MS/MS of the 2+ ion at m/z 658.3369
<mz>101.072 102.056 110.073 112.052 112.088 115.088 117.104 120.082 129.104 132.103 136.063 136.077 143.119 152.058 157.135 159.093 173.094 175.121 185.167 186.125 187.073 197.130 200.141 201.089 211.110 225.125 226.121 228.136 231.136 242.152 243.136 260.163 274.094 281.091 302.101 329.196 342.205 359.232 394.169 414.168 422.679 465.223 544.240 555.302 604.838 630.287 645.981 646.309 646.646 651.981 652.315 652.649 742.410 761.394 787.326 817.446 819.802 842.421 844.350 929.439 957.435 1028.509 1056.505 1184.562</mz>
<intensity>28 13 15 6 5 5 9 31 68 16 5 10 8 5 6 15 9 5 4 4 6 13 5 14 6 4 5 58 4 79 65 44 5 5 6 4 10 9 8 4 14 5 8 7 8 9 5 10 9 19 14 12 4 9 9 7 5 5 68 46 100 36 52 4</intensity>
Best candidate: REEENEGIVQL
Probability: 99%
Calculated mass: 1314.6416 Da; Share of listed intensity explained: 57%; Backbone bonds with an ion: 6 of 10; Taxon: Homo sapiens; Measured neutral mass: 1314.659 Da; Order not shown by the fragments: R1-E4, N5-E6
Peak labels:
101.07 imm(Q)
102.06 imm(E)
112.09 imm(R-17)
132.10 y1
242.15 y2-18
243.14 y2-17
260.16 y2
342.21 y3-17
359.23 y3
394.17 b6^2
414.17 b7-17^2
422.68 b7^2
544.24 b4
787.33 b6
844.35 b7
929.44 a8
957.44 b8
1028.51 a9
1056.51 b9
1184.56 b10

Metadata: Source organism: Homo sapiens. Take into account that no protease digestion was applied to these peptides. The fragmentation method was HCD, and the measurements were made on Q Exactive HF.